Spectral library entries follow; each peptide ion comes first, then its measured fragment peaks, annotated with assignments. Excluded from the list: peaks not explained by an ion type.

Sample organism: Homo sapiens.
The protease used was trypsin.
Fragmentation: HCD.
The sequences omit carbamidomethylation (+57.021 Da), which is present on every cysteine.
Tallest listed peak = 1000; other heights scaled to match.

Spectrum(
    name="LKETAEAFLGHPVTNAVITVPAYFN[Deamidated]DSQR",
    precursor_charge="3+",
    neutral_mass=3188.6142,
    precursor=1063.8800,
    msms=[(1510.7667, 50, "y13"), (1411.6870, 133, "y12"), (1298.5979, 147, "y11"), (1098.4884, 1000, "y9"), (1081.4664, 49, "y9-NH3"), (1065.5413, 57, "y19++"), (1001.4294, 90, "y8"), (930.3991, 71, "y7"), (890.4700, 116, "b8"), (889.9736, 60, "b17++"), (840.9390, 138, "b16++ isotope"), (840.4384, 114, "b16++"), (767.3264, 113, "y6"), (743.3818, 195, "b7"), (672.3537, 60, "b6"), (620.2629, 141, "y5"), (582.3237, 64, "int(PVTNAV)"), (549.7454, 60, "y9++"), (505.2356, 457, "y4"), (483.2562, 99, "int(PVTNA)"), (390.2099, 399, "y3"), (371.2290, 76, "b3"), (332.1598, 54, "int(PAY)"), (287.1357, 52, "int(TNA)"), (242.1863, 132, "b2"), (216.0979, 49, "int(TN)"), (215.1389, 71, "int(IT)"), (175.1192, 126, "y1"), (169.0970, 82, "int(PA)"), (141.1023, 49, "int(PA-CO)"), (136.0757, 67, "imm(Y)"), (120.0805, 83, "imm(F)"), (110.0721, 90, "imm(H)")]
)
Chance of being right: 98%

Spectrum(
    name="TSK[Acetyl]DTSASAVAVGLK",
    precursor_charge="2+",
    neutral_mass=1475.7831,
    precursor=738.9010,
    msms=[(1288.7152, 82, "y13"), (1118.6064, 835, "y12"), (1100.5977, 133, "y12-H2O"), (1003.5797, 627, "y11"), (985.5712, 46, "y11-H2O"), (902.5316, 636, "y10"), (815.4996, 450, "y9"), (744.4622, 476, "y8"), (729.8948, 89, "p-H2O++"), (715.3281, 41, "b7-H2O"), (657.4298, 152, "y7"), (644.8595, 125, "y13++"), (635.8547, 138, "y13-H2O++"), (586.3931, 152, "y6"), (575.2657, 61, "b5"), (557.2568, 38, "b5-H2O"), (487.3246, 356, "y5"), (474.2201, 237, "b4"), (456.2100, 118, "b4-H2O"), (416.2873, 207, "y4"), (387.1878, 146, "int(K[Acetyl]DT)"), (373.1723, 133, "int(SK[Acetyl]D)"), (369.1775, 49, "int(K[Acetyl]DT-H2O)"), (359.1928, 174, "b3"), (341.1825, 323, "b3-H2O"), (317.2189, 459, "y3"), (286.1401, 406, "int(K[Acetyl]D)"), (260.1975, 60, "y2"), (258.1454, 151, "int(SK[Acetyl])"), (242.1501, 40, "int(AVA)"), (240.1346, 89, "int(SK[Acetyl]-H2O)"), (189.0874, 82, "b2"), (161.0923, 96, "a2"), (147.1130, 187, "y1"), (143.1182, 350, "imm(K(ac))"), (130.0867, 80, "y1-NH3"), (129.1026, 162, "y1-H2O"), (126.0918, 1000, "imm(K(ac)-NH3)")]
)
Chance of being right: 90%
Competing matches: [Acetyl]-TSKDTSASAVAVGLK - 10%

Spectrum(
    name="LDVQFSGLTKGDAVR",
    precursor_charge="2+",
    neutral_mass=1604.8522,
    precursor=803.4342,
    msms=[(1278.6809, 177, "y12"), (1150.6210, 790, "y11"), (1133.5908, 67, "y11-NH3"), (1003.5517, 1000, "y10"), (916.5205, 576, "y9"), (859.4957, 138, "y8"), (746.8863, 51, "y14++"), (746.4148, 410, "y7"), (689.3727, 122, "y13++"), (645.3666, 245, "y6"), (639.8427, 102, "y12++"), (630.8345, 152, "y12-H2O++"), (575.8132, 159, "y11++"), (517.2733, 303, "y5"), (502.2815, 108, "y10++"), (460.2484, 55, "y4"), (456.2458, 100, "b4"), (345.2234, 657, "y3"), (343.1609, 178, "int(DVQ)"), (328.1862, 234, "b3"), (276.1339, 53, "int(QF)"), (274.1870, 63, "y2"), (258.1453, 50, "int(SGL)"), (248.1386, 76, "int(QF-CO)"), (240.1335, 75, "int(SGL-H2O)"), (230.1502, 71, "int(TK)"), (229.1180, 487, "b2"), (228.1343, 405, "int(VQ)"), (215.1031, 129, "int(DV)"), (211.1072, 83, "b2-H2O"), (201.1232, 177, "a2"), (187.1077, 153, "int(DV-CO)"), (175.1190, 470, "y1"), (171.1128, 49, "int(GL)"), (158.0921, 53, "y1-NH3"), (143.1176, 60, "int(GL-CO)"), (120.0811, 146, "imm(F)"), (101.0714, 286, "imm(Q)")]
)
Chance of being right: 99%

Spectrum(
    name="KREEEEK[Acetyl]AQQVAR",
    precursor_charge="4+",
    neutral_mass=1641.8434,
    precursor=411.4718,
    msms=[(1042.5172, 35, "b8"), (971.4834, 48, "b7"), (801.3817, 195, "b6"), (783.3650, 42, "b6-H2O"), (672.3394, 100, "b5"), (641.3168, 36, "b10-NH3++"), (585.7975, 242, "b9++"), (584.3219, 246, "y5-NH3"), (526.2712, 41, "b4-NH3"), (521.7662, 568, "b8++"), (512.7606, 112, "b8-H2O++"), (499.2559, 46, "int(EK[Acetyl]AQ)"), (486.2466, 657, "b7++"), (477.7408, 221, "b7-H2O++ isotope"), (477.2399, 193, "b7-H2O++"), (473.2877, 596, "y4"), (456.2603, 361, "y4-NH3"), (455.2748, 40, "y4-H2O"), (401.1948, 270, "b6++"), (392.6812, 94, "b6-NH3++"), (390.8667, 51, "b9+++"), (345.2269, 770, "y3"), (324.4992, 110, "b7+++"), (246.1579, 1000, "y2"), (229.1313, 126, "y2-NH3"), (175.1206, 361, "y1"), (158.0941, 86, "y1-NH3"), (126.0925, 868, "imm(K(ac)-NH3)")]
)
Chance of being right: 98%